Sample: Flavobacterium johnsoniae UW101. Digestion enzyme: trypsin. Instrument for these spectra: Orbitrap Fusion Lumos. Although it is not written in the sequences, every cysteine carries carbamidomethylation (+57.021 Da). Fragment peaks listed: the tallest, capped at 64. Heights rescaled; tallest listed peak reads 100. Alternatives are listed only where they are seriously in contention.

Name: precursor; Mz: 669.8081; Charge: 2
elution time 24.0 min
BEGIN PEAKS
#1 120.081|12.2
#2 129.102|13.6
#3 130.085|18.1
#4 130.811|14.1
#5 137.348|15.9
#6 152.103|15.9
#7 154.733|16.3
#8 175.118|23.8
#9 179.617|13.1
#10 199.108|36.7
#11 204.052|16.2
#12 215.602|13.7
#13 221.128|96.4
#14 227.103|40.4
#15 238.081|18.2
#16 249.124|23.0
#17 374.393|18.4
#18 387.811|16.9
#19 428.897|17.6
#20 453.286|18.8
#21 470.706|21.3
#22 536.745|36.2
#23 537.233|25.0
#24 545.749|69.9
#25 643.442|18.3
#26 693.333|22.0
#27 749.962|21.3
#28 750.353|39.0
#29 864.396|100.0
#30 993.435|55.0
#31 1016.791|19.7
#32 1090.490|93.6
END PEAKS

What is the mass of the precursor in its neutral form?
1337.602 Da. Working: subtract the proton mass 1.00728 from the m/z, then multiply by 2.

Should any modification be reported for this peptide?
None to report.

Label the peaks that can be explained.
imm. F at 120.081; y1 at 175.118; internal-PE-CO at 199.108; a2 at 221.128; internal-PE at 227.103; b2 at 249.124; y10-H2O²⁺ at 536.745; y10-NH3²⁺ at 537.233; y10²⁺ at 545.749; y6 at 693.333; y7 at 750.353; y8 at 864.396; y9 at 993.435; y10 at 1090.490

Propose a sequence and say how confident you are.
  TFPENGSGPNYR	99%